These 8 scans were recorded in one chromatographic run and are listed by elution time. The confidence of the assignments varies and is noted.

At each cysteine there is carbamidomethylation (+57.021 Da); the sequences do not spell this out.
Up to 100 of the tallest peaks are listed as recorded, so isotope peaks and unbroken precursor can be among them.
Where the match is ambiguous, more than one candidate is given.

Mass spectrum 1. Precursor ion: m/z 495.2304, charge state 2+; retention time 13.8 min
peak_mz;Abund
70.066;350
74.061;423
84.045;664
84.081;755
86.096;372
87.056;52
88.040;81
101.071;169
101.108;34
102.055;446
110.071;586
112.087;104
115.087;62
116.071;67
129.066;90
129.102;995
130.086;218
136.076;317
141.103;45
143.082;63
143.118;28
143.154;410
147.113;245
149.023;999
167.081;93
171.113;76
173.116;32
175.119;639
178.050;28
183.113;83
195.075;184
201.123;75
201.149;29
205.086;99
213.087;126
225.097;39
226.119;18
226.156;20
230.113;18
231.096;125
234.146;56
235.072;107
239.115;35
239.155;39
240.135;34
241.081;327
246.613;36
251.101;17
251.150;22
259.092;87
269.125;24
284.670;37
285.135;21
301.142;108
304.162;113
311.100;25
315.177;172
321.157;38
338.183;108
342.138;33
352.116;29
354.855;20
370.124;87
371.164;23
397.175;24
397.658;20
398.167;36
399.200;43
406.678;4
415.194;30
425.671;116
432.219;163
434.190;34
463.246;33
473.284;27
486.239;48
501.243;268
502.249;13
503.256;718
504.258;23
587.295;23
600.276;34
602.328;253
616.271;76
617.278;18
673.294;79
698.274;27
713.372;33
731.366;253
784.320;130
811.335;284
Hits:
1. EEEVAQER | confident, 99%
Formula: C39H64N12O18
Matched intensity: 31%
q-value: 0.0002
Observed mass: 988.446 Da
Peak assignments:
  84.05 immonium E-18
  101.07 immonium Q
  102.06 a1
  112.09 immonium R-17
  175.12 y1
  231.10 a2
  241.08 b2-18
  259.09 b2
  304.16 y2
  370.12 b3-18
  415.19 y3-17
  432.22 y3
  503.26 y4
  504.26 y4 iso1
  602.33 y5
  731.37 y6

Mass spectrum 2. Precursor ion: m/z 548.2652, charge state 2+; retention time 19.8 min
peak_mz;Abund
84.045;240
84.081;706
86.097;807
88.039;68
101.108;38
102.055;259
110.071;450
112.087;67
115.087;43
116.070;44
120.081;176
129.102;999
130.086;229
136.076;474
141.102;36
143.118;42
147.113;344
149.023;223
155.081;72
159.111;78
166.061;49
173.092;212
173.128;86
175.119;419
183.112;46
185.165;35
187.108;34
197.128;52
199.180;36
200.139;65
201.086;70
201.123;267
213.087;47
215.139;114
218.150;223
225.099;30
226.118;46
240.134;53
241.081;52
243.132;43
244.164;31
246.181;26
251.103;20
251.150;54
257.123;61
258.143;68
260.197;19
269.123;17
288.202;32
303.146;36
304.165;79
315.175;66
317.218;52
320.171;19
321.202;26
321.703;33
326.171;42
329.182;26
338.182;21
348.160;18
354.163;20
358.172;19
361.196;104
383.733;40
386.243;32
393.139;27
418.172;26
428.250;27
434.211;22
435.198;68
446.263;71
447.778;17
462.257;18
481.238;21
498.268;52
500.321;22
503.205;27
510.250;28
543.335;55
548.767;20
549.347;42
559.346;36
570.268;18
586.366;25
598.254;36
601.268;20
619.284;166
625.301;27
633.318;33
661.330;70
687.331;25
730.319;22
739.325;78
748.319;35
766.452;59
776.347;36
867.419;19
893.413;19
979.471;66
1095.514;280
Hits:
1. YRDYPPER | fairly confident, 90%
Formula: C49H70N14O15
Matched intensity: 23%
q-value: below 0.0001
From protein: Putative rna binding motif protein 4,lark (G4V7B4)
Observed mass: 1094.516 Da
Peak assignments:
  84.05 immonium E-18
  88.04 immonium D
  102.06 immonium E
  112.09 immonium R-17
  136.08 immonium Y
  175.12 y1
  303.15 b2-17
  304.17 y2
  320.17 b2
  348.16 b5^2
  418.17 b3-17
  435.20 b3
  481.24 y4-17
  498.27 y4
  570.27 a4
  598.25 b4
  661.33 y5
  776.35 y6
  1095.51 p

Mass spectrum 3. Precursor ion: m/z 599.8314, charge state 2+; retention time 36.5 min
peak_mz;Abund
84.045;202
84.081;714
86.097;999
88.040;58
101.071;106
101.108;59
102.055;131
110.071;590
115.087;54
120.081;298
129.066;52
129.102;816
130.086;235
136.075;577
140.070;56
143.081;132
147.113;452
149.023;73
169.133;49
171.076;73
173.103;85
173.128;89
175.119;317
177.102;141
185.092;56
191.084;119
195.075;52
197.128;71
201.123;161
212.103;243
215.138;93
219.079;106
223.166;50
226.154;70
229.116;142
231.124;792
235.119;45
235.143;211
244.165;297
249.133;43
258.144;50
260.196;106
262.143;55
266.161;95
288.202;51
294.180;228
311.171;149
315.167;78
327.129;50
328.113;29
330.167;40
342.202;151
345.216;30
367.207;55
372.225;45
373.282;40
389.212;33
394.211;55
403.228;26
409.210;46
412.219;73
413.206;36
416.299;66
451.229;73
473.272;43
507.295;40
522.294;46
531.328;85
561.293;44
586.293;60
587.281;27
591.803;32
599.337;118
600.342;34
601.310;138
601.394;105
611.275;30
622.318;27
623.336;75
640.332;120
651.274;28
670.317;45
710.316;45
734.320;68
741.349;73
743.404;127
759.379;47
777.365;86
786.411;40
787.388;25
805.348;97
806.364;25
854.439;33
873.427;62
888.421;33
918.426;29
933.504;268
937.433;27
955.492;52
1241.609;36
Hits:
1. KHPNVTLDFK | confident, 99%
Formula: C55H87N15O15
Matched intensity: 43%
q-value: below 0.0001
From protein: High mobility group B1 (HMGB1, Q6RYS1)
Observed mass: 1197.648 Da
Peak assignments:
  84.08 immonium K-17
  86.10 immonium L/I
  88.04 immonium D
  101.11 a1
  110.07 immonium H
  120.08 immonium F
  129.10 y1-18
  130.09 y1-17
  147.11 y1
  249.13 b2-17
  266.16 b2
  294.18 y2
  311.17 PNV internal
  315.17 NVT internal
  330.17 TLD internal
  409.21 y3
  412.22 PNVT internal
  522.29 y4
  623.34 y5
  640.33 PNVTLD internal
  933.50 y8

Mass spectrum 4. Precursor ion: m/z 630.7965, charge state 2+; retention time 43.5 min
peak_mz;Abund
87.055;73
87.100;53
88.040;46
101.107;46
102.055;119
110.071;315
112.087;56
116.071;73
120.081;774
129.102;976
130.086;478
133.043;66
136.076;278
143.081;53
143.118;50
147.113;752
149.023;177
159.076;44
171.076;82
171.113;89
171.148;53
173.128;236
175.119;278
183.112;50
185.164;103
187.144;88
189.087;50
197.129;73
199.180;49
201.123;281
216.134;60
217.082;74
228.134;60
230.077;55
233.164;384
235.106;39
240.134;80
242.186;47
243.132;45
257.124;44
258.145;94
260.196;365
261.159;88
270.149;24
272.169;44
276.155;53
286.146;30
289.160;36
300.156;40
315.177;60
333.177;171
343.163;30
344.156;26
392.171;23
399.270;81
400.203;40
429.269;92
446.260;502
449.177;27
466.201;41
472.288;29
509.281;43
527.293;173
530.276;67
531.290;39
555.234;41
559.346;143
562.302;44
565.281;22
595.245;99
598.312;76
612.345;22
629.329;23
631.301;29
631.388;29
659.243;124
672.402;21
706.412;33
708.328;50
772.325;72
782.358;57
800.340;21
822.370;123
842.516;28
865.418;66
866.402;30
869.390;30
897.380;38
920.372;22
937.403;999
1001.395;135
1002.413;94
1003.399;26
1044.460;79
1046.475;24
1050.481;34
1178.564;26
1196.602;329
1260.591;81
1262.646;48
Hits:
1. (pyro)-QM(ox)RDELNDIK | confident, 99%
Formula: C51H85N15O20S
Matched intensity: 39%
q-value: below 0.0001
From protein: LTD domain-containing protein (A0A5K4FFR4)
Observed mass: 1259.578 Da
Peak assignments:
  87.06 immonium N
  88.04 immonium D
  101.11 immonium K
  102.06 immonium E
  112.09 immonium R-17
  129.10 y1-18
  130.09 y1-17
  147.11 y1
  242.19 y2-18
  260.20 y2
  466.20 b4-64
  595.25 b5-64
  659.24 b5
  708.33 b6-64
  772.33 b6
  822.37 b7-64
  937.40 b8-64
  1001.40 b8
  1050.48 b9-64
  1260.59 p

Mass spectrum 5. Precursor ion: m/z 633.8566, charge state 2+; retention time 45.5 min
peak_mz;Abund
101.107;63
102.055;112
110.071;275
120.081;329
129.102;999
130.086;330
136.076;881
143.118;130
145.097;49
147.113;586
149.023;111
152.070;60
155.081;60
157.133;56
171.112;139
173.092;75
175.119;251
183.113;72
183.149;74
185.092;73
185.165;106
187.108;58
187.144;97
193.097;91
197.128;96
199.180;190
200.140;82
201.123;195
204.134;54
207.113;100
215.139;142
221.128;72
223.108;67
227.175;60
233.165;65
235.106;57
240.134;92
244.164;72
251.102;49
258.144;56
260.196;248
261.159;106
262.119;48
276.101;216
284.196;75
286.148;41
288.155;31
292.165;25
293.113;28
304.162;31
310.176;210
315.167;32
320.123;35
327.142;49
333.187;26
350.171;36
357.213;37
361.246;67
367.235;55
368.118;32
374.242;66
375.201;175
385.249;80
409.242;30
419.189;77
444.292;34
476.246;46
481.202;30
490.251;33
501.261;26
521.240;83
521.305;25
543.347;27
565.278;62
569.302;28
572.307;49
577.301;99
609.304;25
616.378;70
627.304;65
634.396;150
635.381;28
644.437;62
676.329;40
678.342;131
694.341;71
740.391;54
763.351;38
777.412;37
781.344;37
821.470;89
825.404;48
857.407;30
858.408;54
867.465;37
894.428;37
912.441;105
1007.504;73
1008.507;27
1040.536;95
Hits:
1. ILGDKLHDDLK | confident, 99%
Formula: C56H95N15O18
Matched intensity: 32%
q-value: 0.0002
Observed mass: 1265.699 Da
Peak assignments:
  101.11 immonium K
  110.07 immonium H
  129.10 y1-18
  130.09 y1-17
  147.11 y1
  199.18 a2
  227.18 b2
  260.20 y2
  284.20 b3
  357.21 y3-18
  368.12 HDD internal
  481.20 LHDD internal
  490.25 y4
  609.30 y5-18
  627.30 y5
  740.39 y6
  1007.50 b9
  1008.51 b9 iso1
  1040.54 y9

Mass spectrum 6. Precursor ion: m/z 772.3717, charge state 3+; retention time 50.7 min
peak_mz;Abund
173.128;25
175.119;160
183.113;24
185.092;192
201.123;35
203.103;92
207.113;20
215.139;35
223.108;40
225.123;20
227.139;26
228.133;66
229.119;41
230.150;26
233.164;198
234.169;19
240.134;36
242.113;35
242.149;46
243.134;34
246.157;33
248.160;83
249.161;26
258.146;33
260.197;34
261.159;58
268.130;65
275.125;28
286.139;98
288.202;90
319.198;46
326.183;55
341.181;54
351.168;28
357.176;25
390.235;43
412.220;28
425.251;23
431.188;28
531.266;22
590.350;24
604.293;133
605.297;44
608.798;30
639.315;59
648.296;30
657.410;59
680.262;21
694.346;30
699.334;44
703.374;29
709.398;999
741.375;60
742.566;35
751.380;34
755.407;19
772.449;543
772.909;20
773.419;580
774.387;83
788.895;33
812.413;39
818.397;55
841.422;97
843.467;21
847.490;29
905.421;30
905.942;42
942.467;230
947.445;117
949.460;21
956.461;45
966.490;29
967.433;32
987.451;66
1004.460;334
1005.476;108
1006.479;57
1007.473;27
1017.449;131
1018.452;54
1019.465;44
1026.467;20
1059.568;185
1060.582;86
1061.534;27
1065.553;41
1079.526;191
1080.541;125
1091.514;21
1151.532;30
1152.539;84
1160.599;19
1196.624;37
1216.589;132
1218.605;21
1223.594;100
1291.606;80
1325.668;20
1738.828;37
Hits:
1. TTTTTAYSYEHPDKESLAATK | confident, 99%
Formula: C100H155N25O38
Matched intensity: 13%
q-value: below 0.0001
From protein: Myb-like protein AA (A0A3Q0KHX9)
Observed mass: 2314.093 Da
Peak assignments:
  185.09 b2-18
  203.10 b2
  230.15 y2-18
  248.16 y2
  249.16 y2 iso1
  286.14 b3-18
  319.20 y3
  390.24 y4
  590.35 y6
  847.49 y8
  947.45 y17-17^2
  1059.57 y10
  1196.62 y11
  1325.67 y12
  1738.83 y15

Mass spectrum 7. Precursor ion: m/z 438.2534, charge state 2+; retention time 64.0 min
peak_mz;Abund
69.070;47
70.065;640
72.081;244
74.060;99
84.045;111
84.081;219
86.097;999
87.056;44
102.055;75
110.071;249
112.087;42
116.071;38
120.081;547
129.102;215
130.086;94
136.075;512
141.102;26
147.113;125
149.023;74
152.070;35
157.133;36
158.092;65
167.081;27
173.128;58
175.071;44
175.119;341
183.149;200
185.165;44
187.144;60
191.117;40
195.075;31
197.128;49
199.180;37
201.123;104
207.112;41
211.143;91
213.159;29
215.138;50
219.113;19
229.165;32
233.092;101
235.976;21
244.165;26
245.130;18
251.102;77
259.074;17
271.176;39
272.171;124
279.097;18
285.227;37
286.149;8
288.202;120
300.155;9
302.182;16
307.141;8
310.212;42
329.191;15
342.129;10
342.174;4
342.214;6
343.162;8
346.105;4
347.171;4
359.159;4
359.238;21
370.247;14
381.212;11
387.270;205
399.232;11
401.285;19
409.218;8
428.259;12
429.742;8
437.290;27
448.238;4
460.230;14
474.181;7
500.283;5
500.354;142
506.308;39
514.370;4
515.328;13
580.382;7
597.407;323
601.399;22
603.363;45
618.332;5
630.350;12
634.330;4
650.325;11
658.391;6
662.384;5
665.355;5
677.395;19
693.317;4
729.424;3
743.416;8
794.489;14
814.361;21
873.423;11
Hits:
1. LPVYDIR | leaning, 80%
2. another sequence or form | doubtful, 20%
Observed mass: 874.492 Da
Peak assignments:
  70.07 immonium P
  72.08 immonium V
  86.10 immonium L/I
  112.09 immonium R-17
  136.08 immonium Y
  158.09 y1-17
  175.12 y1
  183.15 a2
  197.13 PV internal
  211.14 b2
  251.10 YD-28 internal
  271.18 y2-17
  279.10 YD internal
  288.20 y2
  310.21 b3
  429.74 p-17^2
  665.36 y5

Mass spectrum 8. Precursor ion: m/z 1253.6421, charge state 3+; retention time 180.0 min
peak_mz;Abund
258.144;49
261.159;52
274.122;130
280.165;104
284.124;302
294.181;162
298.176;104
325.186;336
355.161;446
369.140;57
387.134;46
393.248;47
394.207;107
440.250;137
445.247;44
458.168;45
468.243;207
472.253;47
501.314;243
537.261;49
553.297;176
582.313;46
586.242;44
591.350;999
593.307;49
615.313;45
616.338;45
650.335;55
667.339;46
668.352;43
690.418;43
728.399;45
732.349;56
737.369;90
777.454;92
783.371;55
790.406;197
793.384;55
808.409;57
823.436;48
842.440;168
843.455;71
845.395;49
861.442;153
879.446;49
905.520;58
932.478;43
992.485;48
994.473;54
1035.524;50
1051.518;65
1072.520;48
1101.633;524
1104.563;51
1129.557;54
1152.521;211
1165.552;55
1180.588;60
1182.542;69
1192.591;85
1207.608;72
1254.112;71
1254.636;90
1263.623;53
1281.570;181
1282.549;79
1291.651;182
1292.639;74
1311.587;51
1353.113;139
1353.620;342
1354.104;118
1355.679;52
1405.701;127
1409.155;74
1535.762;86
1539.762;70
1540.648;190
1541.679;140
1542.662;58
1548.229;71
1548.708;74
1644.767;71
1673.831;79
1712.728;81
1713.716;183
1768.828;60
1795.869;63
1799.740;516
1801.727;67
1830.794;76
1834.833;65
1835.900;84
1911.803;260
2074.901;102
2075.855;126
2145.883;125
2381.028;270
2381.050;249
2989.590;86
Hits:
1. LYDSGGKPNLFVGGPGLGLDISEENQPVQSVPTVFK | fairly confident, 90%
Formula: C170H264N42O54
Matched intensity: 27%
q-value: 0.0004
Observed mass: 3757.904 Da
Peak assignments:
  280.17 VPT-18 internal
  294.18 y2
  298.18 VPT internal
  325.19 PNL internal
  393.25 y3
  445.25 PTVF internal
  472.25 PNLF internal
  553.30 PGLGLD internal
  591.35 y5
  690.42 y6
  777.45 y7
  905.52 y8
  1035.52 y19-17^2
  1101.63 y10
  1192.59 b11
  1291.65 b12
  1405.70 b14

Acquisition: In terms of species, the sample is from Schistosoma mansoni. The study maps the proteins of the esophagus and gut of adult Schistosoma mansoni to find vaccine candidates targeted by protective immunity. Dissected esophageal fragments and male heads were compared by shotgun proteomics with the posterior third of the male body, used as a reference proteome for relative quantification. Sample conditions: material: male posterior third (back end); time: adult, 45 days after mouse infection; sex: male. Enzymatic digestion was performed using trypsin.